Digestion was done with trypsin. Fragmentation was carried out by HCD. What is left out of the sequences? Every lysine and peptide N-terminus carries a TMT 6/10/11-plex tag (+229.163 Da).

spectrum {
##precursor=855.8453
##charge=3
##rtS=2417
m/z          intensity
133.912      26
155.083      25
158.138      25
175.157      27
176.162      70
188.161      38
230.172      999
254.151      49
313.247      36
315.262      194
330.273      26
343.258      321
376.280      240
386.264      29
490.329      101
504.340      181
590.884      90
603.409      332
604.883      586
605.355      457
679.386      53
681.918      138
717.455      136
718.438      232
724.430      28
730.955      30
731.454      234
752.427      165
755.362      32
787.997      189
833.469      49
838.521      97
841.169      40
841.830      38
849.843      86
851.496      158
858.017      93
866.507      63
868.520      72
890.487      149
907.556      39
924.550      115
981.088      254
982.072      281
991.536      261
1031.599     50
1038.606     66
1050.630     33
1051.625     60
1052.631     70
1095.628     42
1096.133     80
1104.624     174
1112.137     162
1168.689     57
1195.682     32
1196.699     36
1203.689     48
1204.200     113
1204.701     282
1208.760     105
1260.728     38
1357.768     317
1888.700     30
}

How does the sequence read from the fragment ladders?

In neutral form, the 3+ precursor at m/z 855.8453 has a mass of 2564.514 Da.

The y ladder begins at 19.018 (water plus a proton) and is read from the C-terminus:
y1 376.280: +357.262 = K(+229.16)
y2 504.340: +128.060 = Q
y3 603.409: +99.069 = V
y4 718.438: +115.029 = D
y5 833.469: +115.031 = D
y6 890.487: +57.018 = G
y7 991.536: +101.049 = T
y8 1104.624: +113.088 = L/I
y9 1203.689: +99.065 = V
y11 1357.768: +154.079 = a gap (could be G + P, in either order)
Step from the final y ion to the whole peptide (MH+): 1207.75 = a gap of unknown composition

b ions in order from the N-terminus, measured from a proton (1.007):
b1 343.258: +342.251 = L/I with the terminal +229.16
b2 490.329: +147.071 = F
b3 605.355: +115.026 = D
b4 752.427: +147.072 = F
b5 851.496: +99.069 = V
b6 1208.760: +357.264 = K(+229.16)

Sequence with mass gaps: LFDFVK{154.079}VLTGDDVQK. L stands for leucine or isoleucine, which have the same mass.

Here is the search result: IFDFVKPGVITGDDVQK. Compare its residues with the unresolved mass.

- PG: calculated 154.074, observed 154.079
Total: 2564.482 Da calculated, 2564.514 Da from the precursor.

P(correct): 0.99
Fragment annotation: 155.083 -> PG internal, 230.172 -> intact tag, 254.151 -> PGV internal, 315.262 -> a1, 343.258 -> b1, 376.280 -> y1, 490.329 -> b2, 504.340 -> y2, 603.409 -> y3, 604.883 -> b6^2, 605.355 -> b3, 679.386 -> y11^2, 681.918 -> b8^2, 718.438 -> y4, 724.430 -> a4, 731.454 -> b9^2, 752.427 -> b4, 787.997 -> b10^2, 833.469 -> y5, 838.521 -> b11^2, 849.843 -> parent-H2O^3, 851.496 -> b5, 858.017 -> y12^2, 890.487 -> y6, 907.556 -> y13^2, 924.550 -> b13^2, 981.088 -> y14^2, 991.536 -> y7, 1031.599 -> b15^2, 1038.606 -> y15^2, 1095.628 -> b16^2, 1096.133 -> b16^2 M+1, 1104.624 -> y8, 1112.137 -> y16^2, 1203.689 -> y9, 1208.760 -> b6, 1357.768 -> y11